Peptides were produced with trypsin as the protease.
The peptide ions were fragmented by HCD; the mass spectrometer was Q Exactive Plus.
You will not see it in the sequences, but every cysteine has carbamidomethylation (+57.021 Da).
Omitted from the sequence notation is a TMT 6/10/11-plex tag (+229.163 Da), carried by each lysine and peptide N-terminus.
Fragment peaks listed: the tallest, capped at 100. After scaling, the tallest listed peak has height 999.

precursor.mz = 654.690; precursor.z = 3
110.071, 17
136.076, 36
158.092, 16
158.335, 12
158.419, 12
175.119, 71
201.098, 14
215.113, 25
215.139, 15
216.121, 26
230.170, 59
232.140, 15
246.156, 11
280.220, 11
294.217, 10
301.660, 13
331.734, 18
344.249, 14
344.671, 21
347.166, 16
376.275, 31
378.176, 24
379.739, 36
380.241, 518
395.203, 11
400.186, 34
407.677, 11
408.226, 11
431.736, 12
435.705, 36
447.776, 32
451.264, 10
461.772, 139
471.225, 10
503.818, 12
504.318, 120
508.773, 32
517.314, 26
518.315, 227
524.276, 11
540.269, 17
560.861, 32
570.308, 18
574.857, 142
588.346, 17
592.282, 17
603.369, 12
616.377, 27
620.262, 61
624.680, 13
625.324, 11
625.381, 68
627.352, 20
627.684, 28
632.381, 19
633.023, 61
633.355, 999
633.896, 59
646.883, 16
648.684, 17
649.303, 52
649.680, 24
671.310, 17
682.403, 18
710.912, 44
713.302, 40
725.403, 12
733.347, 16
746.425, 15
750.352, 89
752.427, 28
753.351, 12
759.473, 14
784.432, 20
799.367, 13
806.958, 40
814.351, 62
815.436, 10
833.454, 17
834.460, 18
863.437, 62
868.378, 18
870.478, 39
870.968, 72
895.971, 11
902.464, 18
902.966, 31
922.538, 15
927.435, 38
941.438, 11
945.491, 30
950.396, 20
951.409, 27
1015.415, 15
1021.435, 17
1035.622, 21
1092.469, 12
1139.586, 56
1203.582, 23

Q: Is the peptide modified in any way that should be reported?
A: Yes; oxidation on M11.

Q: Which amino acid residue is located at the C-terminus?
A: R, that is, arginine.

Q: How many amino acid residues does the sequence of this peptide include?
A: Number of residues: 14.

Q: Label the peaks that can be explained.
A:
y_1+: 175.12
y_2+: 232.14
y_3+: 395.20
y_7+: 713.30
y_8+: 814.35
y_8++: 407.68
y_9+: 927.44
y_11+: 1203.58
b_1++: 294.22
b_3+: 759.47
b_3++: 380.24
b_4+: 922.54
b_4++: 461.77
b_5+: 1035.62
b_5++: 518.32
b_6++: 574.86
b_7++: 625.38
b_9++: 682.40
b_10++: 710.91
b_11++: 784.43
y_1-NH3+: 158.09
y_2-NH3+: 215.11
y_3-NH3+: 378.18
y_6-CH4SO+: 592.28
y_7-CH4SO+: 649.30
y_8-CH4SO+: 750.35
y_9-CH4SO+: 863.44
y_11-CH4SO+: 1139.59
b_7-H2O++: 616.38
precursor-CH4SO+++: 633.36
precursor-H2O+++: 648.68
Y immonium: 136.08
cleaved tag: 230.17

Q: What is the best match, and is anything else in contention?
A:
1) KGDYIITGGGM(ox)YGR (very strong)
Probable second peptide in the scan: YM(ox)MQAAAGCIGSEGDR (3+, m/z 654.63): y_3+ 347.17, b_2+ 540.27, y_6+ 620.26, b_3+ 671.31, y_7+ 733.35, b_4+ 799.37, b_6+ 941.44, y_9+ 950.40, y_10+ 1021.44, y_11+ 1092.47